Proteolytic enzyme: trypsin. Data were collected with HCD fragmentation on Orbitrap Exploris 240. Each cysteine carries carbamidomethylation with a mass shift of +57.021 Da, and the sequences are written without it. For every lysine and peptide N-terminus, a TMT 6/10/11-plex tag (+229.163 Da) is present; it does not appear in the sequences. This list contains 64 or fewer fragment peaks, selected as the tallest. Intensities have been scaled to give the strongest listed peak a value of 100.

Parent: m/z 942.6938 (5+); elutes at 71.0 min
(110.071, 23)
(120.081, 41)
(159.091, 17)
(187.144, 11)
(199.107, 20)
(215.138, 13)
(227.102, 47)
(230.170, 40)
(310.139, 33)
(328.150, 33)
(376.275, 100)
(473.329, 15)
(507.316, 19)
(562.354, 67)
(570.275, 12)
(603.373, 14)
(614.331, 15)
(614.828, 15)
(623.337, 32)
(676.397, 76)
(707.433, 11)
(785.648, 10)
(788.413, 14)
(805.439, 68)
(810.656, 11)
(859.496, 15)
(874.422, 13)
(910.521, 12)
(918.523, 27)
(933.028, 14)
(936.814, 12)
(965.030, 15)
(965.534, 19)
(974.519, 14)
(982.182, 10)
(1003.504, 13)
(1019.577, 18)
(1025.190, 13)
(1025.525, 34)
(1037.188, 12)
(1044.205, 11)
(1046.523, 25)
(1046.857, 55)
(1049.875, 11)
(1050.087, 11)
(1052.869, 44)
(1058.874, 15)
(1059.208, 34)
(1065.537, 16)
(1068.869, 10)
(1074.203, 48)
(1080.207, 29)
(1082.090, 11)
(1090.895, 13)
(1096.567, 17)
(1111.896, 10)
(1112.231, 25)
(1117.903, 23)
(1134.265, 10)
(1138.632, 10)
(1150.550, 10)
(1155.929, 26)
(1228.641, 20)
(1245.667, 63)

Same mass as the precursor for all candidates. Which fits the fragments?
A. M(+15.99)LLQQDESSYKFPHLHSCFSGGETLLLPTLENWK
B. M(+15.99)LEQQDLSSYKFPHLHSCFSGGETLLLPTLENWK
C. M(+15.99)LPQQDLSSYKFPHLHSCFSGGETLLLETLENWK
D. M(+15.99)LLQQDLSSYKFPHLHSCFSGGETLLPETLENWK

Chosen: D (M(+15.99)LLQQDLSSYKFPHLHSCFSGGETLLPETLENWK).

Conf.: very strong, 99%
Peaks accounted for: 376.28: y1 | 676.40: y3 | 805.44: y4 | 562.35: y2 | 1245.67: y8 | 1046.86: b23^3+ M+1 | 227.10: int(PE) | 120.08: immonium F | 230.17: whole tag | 310.14: int(PET-18) | 328.15: int(PET) | 623.34: y8^2+ | 1080.21: b24^3+ | 918.52: y5 | 1046.52: b23^3+ | 1117.90: b25^3+ | 110.07: immonium H | 1228.64: y8-17 | 199.11: int(PE-28) | 965.53: b12^2+ M+1 | 1019.58: y6 | 159.09: immonium W | 614.83: y8-17^2+ | 859.50: b5 | 614.33: y8-18^2+ | 965.03: b12^2+ | 603.37: b3 | 788.41: y4-17 | 974.52: b6 | 1003.50: b22^3+ | 215.14: int(TL) | 910.52: b6-64 | 570.28: int(PETLE) | 1082.09: b14^2+ | 187.14: int(TL-28) | 1138.63: b15^2+